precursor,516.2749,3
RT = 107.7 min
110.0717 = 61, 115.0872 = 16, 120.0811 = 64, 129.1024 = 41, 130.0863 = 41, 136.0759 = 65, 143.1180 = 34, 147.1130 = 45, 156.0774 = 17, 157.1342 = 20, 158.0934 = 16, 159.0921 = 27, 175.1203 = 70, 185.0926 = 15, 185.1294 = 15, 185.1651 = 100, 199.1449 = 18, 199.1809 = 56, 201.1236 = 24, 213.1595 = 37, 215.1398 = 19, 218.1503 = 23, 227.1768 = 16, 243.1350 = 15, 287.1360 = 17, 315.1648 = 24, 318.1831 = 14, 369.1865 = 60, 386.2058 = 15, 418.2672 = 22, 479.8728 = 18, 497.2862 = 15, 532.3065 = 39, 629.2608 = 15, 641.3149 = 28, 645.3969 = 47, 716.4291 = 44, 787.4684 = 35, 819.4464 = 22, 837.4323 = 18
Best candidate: TTQGSDGLAALNSLAK [good]
Monoisotopic mass: 1545.7999 Da
Intensity explained: 33%
Backbone bonds with an ion: 7 of 15
Source protein: VWFA domain-containing protein (kola-4, Q9XUT9)
Protein positions: 190-205
Observed mass: 1545.803 Da
Residues the ladder does not order: T1-L8, S13-L14
Explained peaks: 129.1024 = y1-H2O, 130.0863 = y1-NH3, 147.1130 = y1, 185.0926 = b2-H2O, 201.1236 = y2-NH3, 218.1503 = y2, 287.1360 = internal TQG, 315.1648 = internal LNS, 386.2058 = internal ALNS, 418.2672 = y4, 532.3065 = y5, 645.3969 = y6, 716.4291 = y7, 787.4684 = y8

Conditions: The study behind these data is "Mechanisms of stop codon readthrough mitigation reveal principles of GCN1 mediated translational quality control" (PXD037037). The study covers Caenorhabditis elegans and Homo sapiens. The proteins underwent trypsin digestion. The spectra come from Q Exactive HF, and fragmentation was by HCD.